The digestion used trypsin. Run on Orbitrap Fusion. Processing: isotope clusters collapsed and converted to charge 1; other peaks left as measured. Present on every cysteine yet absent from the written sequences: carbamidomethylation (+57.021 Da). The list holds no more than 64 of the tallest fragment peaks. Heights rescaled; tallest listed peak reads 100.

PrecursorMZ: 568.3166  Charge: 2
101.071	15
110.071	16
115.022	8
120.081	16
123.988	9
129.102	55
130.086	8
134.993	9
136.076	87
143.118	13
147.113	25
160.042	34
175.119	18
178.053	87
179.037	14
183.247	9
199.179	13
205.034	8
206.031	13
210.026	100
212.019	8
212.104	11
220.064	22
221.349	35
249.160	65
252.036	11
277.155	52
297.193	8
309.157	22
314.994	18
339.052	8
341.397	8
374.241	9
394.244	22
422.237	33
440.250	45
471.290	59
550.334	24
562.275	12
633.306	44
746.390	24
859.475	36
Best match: YLLIASHYR, probability 99%
Molecular formula: C54H82N14O13 | Calculated mass: 1134.6186 Da | Precursor mass error: +0.1 ppm | Share of listed intensity explained: 31% | Cleavages seen: 5 of 8 | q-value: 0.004 | Precursor neutral mass: 1134.619 Da
Labelled peaks:
101.071	15 unassigned
110.071	16 imm H
115.022	8 unassigned
120.081	16 unassigned
123.988	9 unassigned
129.102	55 unassigned
130.086	8 unassigned
134.993	9 unassigned
136.076	87 imm Y
143.118	13 unassigned
147.113	25 unassigned
160.042	34 unassigned
175.119	18 y(1)
178.053	87 unassigned
179.037	14 unassigned
183.247	9 unassigned
199.179	13 unassigned
205.034	8 unassigned
206.031	13 unassigned
210.026	100 unassigned
212.019	8 unassigned
212.104	11 unassigned
220.064	22 unassigned
221.349	35 unassigned
249.160	65 a(2)
252.036	11 unassigned
277.155	52 b(2)
297.193	8 unassigned
309.157	22 unassigned
314.994	18 unassigned
339.052	8 unassigned
341.397	8 unassigned
374.241	9 unassigned
394.244	22 unassigned
422.237	33 unassigned
440.250	45 unassigned
471.290	59 unassigned
550.334	24 unassigned
562.275	12 y(4)
633.306	44 y(5)
746.390	24 y(6)
859.475	36 y(7)